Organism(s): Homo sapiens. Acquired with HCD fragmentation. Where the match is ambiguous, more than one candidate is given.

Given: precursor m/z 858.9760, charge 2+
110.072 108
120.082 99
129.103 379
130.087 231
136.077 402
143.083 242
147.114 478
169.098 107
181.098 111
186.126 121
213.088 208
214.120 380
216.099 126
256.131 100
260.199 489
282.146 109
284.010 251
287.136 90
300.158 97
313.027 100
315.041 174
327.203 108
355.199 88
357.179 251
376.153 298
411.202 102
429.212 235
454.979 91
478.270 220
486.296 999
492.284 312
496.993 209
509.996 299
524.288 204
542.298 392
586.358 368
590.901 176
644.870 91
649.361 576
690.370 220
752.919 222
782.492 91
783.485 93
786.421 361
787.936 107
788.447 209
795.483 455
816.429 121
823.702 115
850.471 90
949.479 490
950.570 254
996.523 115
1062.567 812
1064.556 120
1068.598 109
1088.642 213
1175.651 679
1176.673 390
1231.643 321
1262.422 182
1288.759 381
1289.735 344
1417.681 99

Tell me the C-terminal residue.
Lysine (K).

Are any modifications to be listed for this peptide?
No reportable modification.

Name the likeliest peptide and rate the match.
AAASQLILYHYPELK, very high, 99%

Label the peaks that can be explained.
147.114 -> y1, 260.199 -> y2, 486.296 -> y4, 649.361 -> y5, 786.421 -> y6, 949.479 -> y7, 1062.567 -> y8, 1175.651 -> y9, 644.870 -> y10++, 787.936 -> y13++, 143.083 -> b2, 214.120 -> b3, 429.212 -> b5, 542.298 -> b6, 1068.598 -> b10, 1231.643 -> b11, 129.103 -> y1-H2O, 130.087 -> y1-NH3, 411.202 -> b5-H2O, 524.288 -> b6-H2O, 186.126 -> a3, 850.471 -> p-NH3++, 216.099 -> internal-SQ, 287.136 -> internal-ASQ, 110.072 -> immonium H, 136.077 -> immonium Y

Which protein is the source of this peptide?
ATP synthase mitochondrial F1 complex assembly factor 1 (ATPAF1, Q5TC12), residues 233 to 247.